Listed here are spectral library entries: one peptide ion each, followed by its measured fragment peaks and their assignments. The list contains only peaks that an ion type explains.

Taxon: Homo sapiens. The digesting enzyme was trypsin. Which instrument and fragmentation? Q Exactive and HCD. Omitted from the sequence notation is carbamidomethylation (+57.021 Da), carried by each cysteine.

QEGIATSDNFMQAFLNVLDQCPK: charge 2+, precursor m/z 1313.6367
1304.588 -> 100 <b12-H2O>
1233.643 -> 72 <y10>
973.486 -> 66 <y8>
1563.756 -> 60 <y13>
1432.721 -> 52 <y12>
1086.574 -> 51 <y9>
760.373 -> 48 <y6>
647.287 -> 45 <y5>
532.261 -> 41 <y4>
1046.455 -> 40 <b10-NH3>
244.168 -> 28 <y2>
859.443 -> 26 <y7>
1710.816 -> 26 <y14>
411.192 -> 26 <b4-NH3>
404.202 -> 26 <y3>
315.131 -> 22 <b3>
1415.697 -> 22 <y12-NH3>
482.229 -> 21 <b5-NH3>
1376.616 -> 16 <b13-NH3>
428.217 -> 15 <b4>
583.280 -> 15 <b6-NH3>
258.111 -> 14 <b2>
515.232 -> 14 <y4-NH3>
410.209 -> 11 <b4-H2O>
499.259 -> 10 <b5>
784.352 -> 9 <b8-H2O>
481.248 -> 8 <b5-H2O>
400.225 -> 8 <a4>
1176.521 -> 7 <b11-H2O>
1045.458 -> 6 <b10-H2O>
1393.596 -> 6 <b13>
1194.525 -> 6 <b11>
802.371 -> 6 <b8>
Estimated probability: 99%

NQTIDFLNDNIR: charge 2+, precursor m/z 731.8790
225.100 -> 100 <b2-H2O>
1006.504 -> 91 <y8>
175.121 -> 81 <y1>
120.082 -> 71 <immonium F>
243.110 -> 63 <b2>
1119.590 -> 58 <y9>
1220.642 -> 57 <y10>
101.072 -> 42 <immonium Q>
226.081 -> 40 <b2-NH3>
891.469 -> 39 <y7>
326.149 -> 37 <b3-H2O>
631.318 -> 33 <y5>
402.250 -> 27 <y3>
344.158 -> 27 <b3>
988.476 -> 21 <y8-H2O>
Estimated probability: 99%